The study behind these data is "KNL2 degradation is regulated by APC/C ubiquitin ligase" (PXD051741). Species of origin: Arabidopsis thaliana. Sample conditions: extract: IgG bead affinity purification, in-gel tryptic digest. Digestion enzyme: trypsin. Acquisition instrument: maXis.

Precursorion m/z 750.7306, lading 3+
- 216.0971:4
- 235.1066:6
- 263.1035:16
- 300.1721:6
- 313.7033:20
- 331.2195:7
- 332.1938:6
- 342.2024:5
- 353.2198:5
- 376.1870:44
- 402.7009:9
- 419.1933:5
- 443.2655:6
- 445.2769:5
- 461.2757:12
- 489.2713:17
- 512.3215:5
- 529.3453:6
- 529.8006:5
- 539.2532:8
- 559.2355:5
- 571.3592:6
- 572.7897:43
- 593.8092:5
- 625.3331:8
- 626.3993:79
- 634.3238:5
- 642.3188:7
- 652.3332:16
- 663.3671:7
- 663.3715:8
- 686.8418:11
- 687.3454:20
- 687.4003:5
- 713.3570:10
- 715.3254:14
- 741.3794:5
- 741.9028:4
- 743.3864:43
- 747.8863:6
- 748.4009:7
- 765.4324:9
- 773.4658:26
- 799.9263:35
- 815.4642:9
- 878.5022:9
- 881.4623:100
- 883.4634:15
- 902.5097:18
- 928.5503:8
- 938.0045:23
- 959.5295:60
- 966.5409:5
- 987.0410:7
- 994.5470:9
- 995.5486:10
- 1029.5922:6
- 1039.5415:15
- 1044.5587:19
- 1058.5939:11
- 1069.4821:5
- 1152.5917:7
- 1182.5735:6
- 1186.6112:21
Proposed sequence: FDLIYLILDKPDEQTDRR
ID confidence: 99%
Formula: C101H160N26O32 | Calculated monoisotopic mass: 2249.1692 Da | Error: +0.3 ppm | Backbone bonds with an ion: 9 of 17 | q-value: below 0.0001 | Neutral mass: 2249.170 Da | Order not fixed by the main ion series: F1-D2, L8-D9, K10-D12, E13-D16
Peaks accounted for:
* 331.22 = y2
* 402.70 = y6++
* 572.79 = y9++
* 686.84 = y11++
* 743.39 = y12++
* 799.93 = y13++
* 881.46 = y14++
* 938.00 = y15++
* 994.55 = y16++
* 663.37 = y16+++
* 263.10 = b2
* 376.19 = b3
* 489.27 = b4
* 652.33 = b5
* 878.50 = b7
* 634.32 = b5-H2O
* 235.11 = a2
* 461.28 = a4
* 342.20 = int(DLI)